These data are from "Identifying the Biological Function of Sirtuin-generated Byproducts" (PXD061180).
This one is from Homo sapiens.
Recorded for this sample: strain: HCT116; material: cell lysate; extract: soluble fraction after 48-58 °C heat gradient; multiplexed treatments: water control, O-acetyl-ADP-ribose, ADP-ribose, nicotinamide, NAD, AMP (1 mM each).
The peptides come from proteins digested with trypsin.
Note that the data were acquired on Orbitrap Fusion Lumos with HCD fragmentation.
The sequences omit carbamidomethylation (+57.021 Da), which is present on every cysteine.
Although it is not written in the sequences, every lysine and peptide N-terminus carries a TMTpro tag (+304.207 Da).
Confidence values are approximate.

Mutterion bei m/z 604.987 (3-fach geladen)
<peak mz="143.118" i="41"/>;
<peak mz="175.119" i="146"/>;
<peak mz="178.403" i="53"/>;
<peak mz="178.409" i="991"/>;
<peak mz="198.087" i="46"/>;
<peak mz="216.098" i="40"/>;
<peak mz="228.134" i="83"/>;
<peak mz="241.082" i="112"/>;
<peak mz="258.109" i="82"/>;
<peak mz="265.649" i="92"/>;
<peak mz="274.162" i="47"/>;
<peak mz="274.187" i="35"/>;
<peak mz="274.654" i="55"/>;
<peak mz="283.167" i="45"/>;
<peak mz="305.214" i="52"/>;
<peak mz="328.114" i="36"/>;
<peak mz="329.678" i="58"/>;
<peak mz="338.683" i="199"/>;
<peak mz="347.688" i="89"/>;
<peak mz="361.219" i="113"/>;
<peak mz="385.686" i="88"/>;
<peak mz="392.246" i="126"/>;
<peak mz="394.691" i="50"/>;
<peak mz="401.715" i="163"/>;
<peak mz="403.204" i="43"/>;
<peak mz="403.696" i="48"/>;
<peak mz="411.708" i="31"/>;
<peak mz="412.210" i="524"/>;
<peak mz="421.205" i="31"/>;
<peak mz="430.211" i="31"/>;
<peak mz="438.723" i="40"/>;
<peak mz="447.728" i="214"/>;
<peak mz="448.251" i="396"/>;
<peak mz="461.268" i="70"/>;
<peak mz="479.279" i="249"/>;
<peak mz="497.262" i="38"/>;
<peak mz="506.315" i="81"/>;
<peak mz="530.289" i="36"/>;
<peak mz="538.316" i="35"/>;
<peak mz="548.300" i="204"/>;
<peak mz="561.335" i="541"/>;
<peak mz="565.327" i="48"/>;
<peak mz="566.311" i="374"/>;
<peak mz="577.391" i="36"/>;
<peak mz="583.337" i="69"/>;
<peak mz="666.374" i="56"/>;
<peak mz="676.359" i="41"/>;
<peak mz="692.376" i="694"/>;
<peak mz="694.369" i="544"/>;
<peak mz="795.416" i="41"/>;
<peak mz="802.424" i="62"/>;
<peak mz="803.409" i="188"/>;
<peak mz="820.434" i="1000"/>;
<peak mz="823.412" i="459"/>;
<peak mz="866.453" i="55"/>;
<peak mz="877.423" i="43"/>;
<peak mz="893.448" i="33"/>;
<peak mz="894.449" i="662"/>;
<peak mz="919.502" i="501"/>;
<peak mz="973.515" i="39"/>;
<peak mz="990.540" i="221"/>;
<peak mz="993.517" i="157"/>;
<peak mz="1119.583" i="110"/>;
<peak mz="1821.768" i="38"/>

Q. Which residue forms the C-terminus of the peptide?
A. It is arginine (R).

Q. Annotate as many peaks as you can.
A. 175.119: y1 +R; 274.187: y2 +V; 361.219: y3 +S; 448.251: y4 +S; 561.335: y5 +L; 692.376: y6 +M; 820.434: y7 +Q; 919.502: y8 +V; 990.540: y9 +A; 1119.583: y10 +E; 392.246: b1 +S; 479.279: b2 +S; 566.311: b3 +S; 694.369: b4 +Q; 823.412: b5 +E; 894.449: b6 +A; 993.517: b7 +V; 802.424: y7-H2O; 803.409: y7-NH3; 401.715: y7-H2O²⁺; 973.515: y9-NH3; 461.268: b2-H2O; 548.300: b3-H2O; 676.359: b4-H2O; 877.423: b6-NH3; 538.316: a3; 666.374: a4; 795.416: a5; 866.453: a6; 198.087: internal SQ-H2O; 216.098: internal SQ; 228.134: internal VQ; 258.109: internal QE; 430.211: internal AVQM; 305.214: tag ion

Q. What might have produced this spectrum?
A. SSSQEAVQMLSSVR (99%)

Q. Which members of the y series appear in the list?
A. y1, y2, y3, y4, y5, y6, y7, y8, y9 and y10.